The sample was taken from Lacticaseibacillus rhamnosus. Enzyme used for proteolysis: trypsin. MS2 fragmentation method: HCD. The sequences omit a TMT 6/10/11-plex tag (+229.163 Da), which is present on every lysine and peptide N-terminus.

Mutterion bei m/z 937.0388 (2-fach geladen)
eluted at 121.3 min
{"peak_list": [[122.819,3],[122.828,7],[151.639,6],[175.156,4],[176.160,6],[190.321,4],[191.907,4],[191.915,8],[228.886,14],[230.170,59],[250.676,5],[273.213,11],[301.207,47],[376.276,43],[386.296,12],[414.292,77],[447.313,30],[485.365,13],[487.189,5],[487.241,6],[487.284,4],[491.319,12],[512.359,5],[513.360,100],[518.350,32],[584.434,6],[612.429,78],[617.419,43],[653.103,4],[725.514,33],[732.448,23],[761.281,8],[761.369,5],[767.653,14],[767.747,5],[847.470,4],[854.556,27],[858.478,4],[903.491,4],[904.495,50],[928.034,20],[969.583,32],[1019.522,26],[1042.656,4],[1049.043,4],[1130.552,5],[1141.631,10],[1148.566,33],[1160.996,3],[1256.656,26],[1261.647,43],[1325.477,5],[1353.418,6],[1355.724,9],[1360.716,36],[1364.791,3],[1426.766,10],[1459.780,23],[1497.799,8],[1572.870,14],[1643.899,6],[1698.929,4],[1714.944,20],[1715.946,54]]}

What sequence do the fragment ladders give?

The precursor m/z of 937.0388 at charge 2+ translates to a neutral mass of 1872.063 Da.

y ions, from the C-terminus, starting at water plus a proton (19.018):
y1 376.276: +357.258 = K(+229.16)
y2 447.313: +71.037 = A
y3 518.350: +71.037 = A
y4 617.419: +99.069 = V
y5 732.448: +115.029 = D
y6 847.470: +115.022 = a mass that would fit D
y7 904.495: +57.025 = G
y8 1019.522: +115.027 = D
y9 1148.566: +129.044 = E
y10 1261.647: +113.081 = L/I
y11 1360.716: +99.069 = V
y12 1459.780: +99.064 = V
y13 1572.870: +113.090 = L/I
From the last y ion to the whole peptide (MH+): 300.20 = A with the terminal +229.16

b series read N-terminus first; origin at a proton (1.007):
b1 301.207: +300.200 = A with the terminal +229.16
b2 414.292: +113.085 = L/I
b3 513.360: +99.068 = V
b4 612.429: +99.069 = V
b5 725.514: +113.085 = L/I
b6 854.556: +129.042 = E
b7 969.583: +115.027 = D
b9 1141.631: +172.048 = tentatively D + G, order unknown
b10 1256.656: +115.025 = D
b11 1355.724: +99.068 = V
b12 1426.766: +71.042 = A
b13 1497.799: +71.033 = A
End of the b ladder to MH+ - H2O: 357.26 = K(+229.16)

What the steps support is ALVVLEDG[gap 115.022]DVAAK; they leave the rest open. Leu and Ile weigh the same, so both are written L.

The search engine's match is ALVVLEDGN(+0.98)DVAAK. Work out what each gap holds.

- N(+0.98): calculated 115.027, observed 115.022
The peptide's calculated mass is 1872.061 Da.

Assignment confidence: high
Peak labels: 230.170 [whole tag], 273.213 [a_1], 301.207 [b_1], 376.276 [y_1], 386.296 [a_2], 414.292 [b_2], 447.313 [y_2], 485.365 [a_3], 513.360 [b_3], 518.350 [y_3], 584.434 [a_4], 612.429 [b_4], 617.419 [y_4], 725.514 [b_5], 732.448 [y_5], 847.470 [y_6], 854.556 [b_6], 904.495 [y_7], 928.034 [prec-H2O++], 969.583 [b_7], 1019.522 [y_8], 1130.552 [y_9-H2O], 1141.631 [b_9], 1148.566 [y_9], 1256.656 [b_10], 1261.647 [y_10], 1355.724 [b_11], 1360.716 [y_11], 1426.766 [b_12], 1459.780 [y_12], 1497.799 [b_13], 1572.870 [y_13]